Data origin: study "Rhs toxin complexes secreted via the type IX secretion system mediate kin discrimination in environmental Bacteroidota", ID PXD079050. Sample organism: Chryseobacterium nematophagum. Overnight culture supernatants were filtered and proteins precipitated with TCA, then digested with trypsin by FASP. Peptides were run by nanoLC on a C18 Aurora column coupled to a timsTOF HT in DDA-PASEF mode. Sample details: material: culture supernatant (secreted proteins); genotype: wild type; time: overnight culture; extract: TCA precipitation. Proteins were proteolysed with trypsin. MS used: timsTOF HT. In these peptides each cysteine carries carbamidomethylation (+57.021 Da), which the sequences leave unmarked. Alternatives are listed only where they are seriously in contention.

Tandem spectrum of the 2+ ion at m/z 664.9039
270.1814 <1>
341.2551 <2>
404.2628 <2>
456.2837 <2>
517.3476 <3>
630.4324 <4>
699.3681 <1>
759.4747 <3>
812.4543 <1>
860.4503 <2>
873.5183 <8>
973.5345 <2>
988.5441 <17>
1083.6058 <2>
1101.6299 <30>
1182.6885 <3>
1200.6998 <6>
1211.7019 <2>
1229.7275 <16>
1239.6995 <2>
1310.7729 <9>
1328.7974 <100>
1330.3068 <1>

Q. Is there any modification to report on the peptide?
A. Yes, the peptide carries deamidation on Q6.

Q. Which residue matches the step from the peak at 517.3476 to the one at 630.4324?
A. It works out to 113.0848, which fits leucine or isoleucine (L/I) (residue mass 113.0841).

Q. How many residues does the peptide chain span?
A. It has 11 residues.

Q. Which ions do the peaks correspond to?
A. 404.2628 [y3 +TRK]; 517.3476 [y4 +I]; 630.4324 [y5 +I]; 759.4747 [y6 +Q[+0.9840]]; 873.5183 [y7 +N]; 988.5441 [y8 +D]; 1101.6299 [y9 +I]; 1229.7275 [y10 +K]; 341.2551 [b3 +VKI]; 456.2837 [b4 +D]; 699.3681 [b6 +NQ[+0.9840]]; 812.4543 [b7 +I]; 1182.6885 [b10 +ITR]; 1328.7974 [parent]

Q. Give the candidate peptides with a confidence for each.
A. VKIDNQ[+0.9840]IITRK, 0.98